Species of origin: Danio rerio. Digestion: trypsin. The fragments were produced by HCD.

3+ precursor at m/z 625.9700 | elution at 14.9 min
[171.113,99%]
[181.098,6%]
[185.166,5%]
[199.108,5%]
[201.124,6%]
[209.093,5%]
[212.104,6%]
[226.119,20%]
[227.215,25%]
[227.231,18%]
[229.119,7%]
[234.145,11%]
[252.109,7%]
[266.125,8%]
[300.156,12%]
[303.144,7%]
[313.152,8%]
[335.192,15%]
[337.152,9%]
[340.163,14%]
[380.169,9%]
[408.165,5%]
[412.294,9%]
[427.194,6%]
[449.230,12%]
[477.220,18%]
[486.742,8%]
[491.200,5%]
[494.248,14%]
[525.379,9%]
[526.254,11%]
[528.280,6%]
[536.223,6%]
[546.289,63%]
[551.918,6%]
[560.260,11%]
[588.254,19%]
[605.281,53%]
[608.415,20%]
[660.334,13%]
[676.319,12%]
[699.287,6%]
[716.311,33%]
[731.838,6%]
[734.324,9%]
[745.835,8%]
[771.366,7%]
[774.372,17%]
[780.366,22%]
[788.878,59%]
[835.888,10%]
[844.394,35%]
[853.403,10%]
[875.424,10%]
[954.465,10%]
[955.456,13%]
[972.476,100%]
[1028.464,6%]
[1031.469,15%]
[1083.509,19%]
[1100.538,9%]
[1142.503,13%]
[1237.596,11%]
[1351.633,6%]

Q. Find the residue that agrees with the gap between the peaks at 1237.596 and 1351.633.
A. gap=114.037; residue=asparagine (N); residue mass=114.043

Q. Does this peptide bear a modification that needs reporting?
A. The answer is no.

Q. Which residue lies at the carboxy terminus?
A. It is lysine (K).

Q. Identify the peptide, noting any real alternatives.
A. AVEPQNHQPTNNPNTSK
Confidence in the match: confident, 99%

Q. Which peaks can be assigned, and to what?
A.
ion	m/z
b2	171.113
internal-PT-H2O	181.098
internal-PT	199.108
internal-VE-CO	201.124
internal-NP	212.104
internal-PQ	226.119
internal-VE	229.119
y2	234.145
internal-NH	252.109
internal-HQ	266.125
b3	300.156
internal-PTN	313.152
y3	335.192
internal-PQN	340.163
internal-QNH	380.169
internal-PTNN	427.194
internal-PQNH	477.220
y9²⁺	486.742
y14³⁺	526.254
y5-H2O	528.280
y5	546.289
internal-PQNHQ	605.281
y6	660.334
y12²⁺	676.319
y13-NH3²⁺	731.838
b14²⁺	771.366
y7	774.372
y14-NH3²⁺	780.366
y14²⁺	788.878
y15-H2O²⁺	844.394
y15²⁺	853.403
y8	875.424
y9-H2O	954.465
y9-NH3	955.456
y9	972.476
y10-NH3	1083.509
y10	1100.538
y11	1237.596
y12	1351.633